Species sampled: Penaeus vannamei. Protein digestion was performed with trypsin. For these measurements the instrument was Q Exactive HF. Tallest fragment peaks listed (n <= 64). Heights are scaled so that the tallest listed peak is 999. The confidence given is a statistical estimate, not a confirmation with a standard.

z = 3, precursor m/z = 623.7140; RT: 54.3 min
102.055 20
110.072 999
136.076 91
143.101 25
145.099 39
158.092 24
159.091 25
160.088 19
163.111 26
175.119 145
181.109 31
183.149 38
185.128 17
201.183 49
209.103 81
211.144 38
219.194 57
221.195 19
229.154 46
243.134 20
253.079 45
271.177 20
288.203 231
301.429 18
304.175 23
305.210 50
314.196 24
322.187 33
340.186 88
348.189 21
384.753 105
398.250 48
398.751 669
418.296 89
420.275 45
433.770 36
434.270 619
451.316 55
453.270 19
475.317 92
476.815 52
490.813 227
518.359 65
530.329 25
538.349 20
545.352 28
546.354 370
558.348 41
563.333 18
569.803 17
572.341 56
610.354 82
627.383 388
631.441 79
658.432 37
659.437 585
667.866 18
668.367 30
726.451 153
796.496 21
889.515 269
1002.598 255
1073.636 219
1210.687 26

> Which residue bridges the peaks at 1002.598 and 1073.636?
Difference 71.038, in line with alanine (A) (residue mass 71.037).

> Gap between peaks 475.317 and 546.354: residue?
The residue mass of alanine (A) is 71.037, which matches the gap of 71.037.

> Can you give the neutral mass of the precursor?
1868.120 Da, from (m/z − 1.00728) × 3.

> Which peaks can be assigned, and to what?
102.055 = imm E | 110.072 = imm H | 136.076 = imm Y | 158.092 = y1-NH3 | 175.119 = y1 | 181.109 = internal-HA-CO | 183.149 = internal-PL-CO | 185.128 = internal-AL | 209.103 = internal-HA | 211.144 = internal-PL | 243.134 = internal-LE | 271.177 = y2-NH3 | 288.203 = y2 | 305.210 = tag ion | 314.196 = y5++ | 322.187 = internal-ALH | 340.186 = internal-PLE | 348.189 = internal-ALY | 398.751 = b5++ | 418.296 = b1 | 434.270 = b6++ | 453.270 = internal-PLEI | 475.317 = b2 | 490.813 = b7++ | 518.359 = a3 | 530.329 = y4 | 546.354 = b3 | 563.333 = b8-H2O++ | 572.341 = b8++ | 610.354 = y5-NH3 | 627.383 = y5 | 631.441 = a4 | 659.437 = b4 | 726.451 = y6 | 796.496 = b5 | 889.515 = y7 | 1002.598 = y8 | 1073.636 = y9 | 1210.687 = y10

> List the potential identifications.
1. (itraq8)-LGALHALYVPLEIR (99%)

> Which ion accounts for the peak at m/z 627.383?
The peak at m/z 627.383 comes from y5, that is, the last 5 residues (PLEIR), charge 1+.

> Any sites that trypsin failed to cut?
Count: 0.